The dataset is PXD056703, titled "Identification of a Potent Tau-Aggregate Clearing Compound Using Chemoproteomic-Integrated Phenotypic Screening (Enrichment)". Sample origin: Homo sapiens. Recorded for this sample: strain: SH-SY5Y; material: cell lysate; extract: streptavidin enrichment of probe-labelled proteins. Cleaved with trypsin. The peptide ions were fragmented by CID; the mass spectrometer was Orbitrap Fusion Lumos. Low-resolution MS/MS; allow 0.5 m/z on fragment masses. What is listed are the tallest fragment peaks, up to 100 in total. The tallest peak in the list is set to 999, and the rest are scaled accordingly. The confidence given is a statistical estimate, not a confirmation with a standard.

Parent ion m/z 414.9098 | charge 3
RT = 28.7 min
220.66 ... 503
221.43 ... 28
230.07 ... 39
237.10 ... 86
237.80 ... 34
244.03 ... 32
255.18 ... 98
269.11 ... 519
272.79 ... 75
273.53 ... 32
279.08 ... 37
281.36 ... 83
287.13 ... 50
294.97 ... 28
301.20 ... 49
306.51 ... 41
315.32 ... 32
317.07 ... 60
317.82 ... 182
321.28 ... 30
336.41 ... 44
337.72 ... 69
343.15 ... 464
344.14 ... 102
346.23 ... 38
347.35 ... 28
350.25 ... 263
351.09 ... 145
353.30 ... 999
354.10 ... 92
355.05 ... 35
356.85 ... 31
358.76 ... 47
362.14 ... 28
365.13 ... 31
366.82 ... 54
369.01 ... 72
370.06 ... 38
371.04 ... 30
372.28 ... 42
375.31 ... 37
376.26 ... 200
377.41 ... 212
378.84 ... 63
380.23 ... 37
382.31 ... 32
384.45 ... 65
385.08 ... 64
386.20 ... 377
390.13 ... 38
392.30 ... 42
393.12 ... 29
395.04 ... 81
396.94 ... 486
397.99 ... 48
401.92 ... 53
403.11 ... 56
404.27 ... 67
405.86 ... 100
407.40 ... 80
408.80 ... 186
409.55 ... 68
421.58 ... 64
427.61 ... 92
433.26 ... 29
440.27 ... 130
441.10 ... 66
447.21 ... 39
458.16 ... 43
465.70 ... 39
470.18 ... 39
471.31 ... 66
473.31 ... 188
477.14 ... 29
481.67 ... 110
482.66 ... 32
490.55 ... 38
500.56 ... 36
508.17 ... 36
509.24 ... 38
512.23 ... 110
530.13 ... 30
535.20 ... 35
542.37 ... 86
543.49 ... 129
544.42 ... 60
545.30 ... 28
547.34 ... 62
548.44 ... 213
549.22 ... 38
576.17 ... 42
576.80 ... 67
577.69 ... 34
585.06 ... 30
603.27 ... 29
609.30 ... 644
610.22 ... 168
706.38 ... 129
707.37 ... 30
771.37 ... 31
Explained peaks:
  512.23 y4
  609.30 y5 +P
  706.38 y6 +P
  343.15 b1 +(tmt)-I
  440.27 b2 +P
  220.66 b2^2+
  317.82 b4^2+ +PP
  610.22 y5 isotope
  707.37 y6 isotope
Plausible peptides:
1. (tmt)-IPPPPAHER - 98%
Formula: C54[13C]4H92N15[15N]O14; Calculated mass: 1241.7083 Da; Error: -0.6 ppm; Matched intensity: 23%; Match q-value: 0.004; Protein match: Potassium voltage-gated channel subfamily KQT member 2 (KCNQ2, O43526); Taxon: Homo sapiens; Precursor neutral mass: 1241.708 Da; Residues whose order the peaks leave open: A6-R9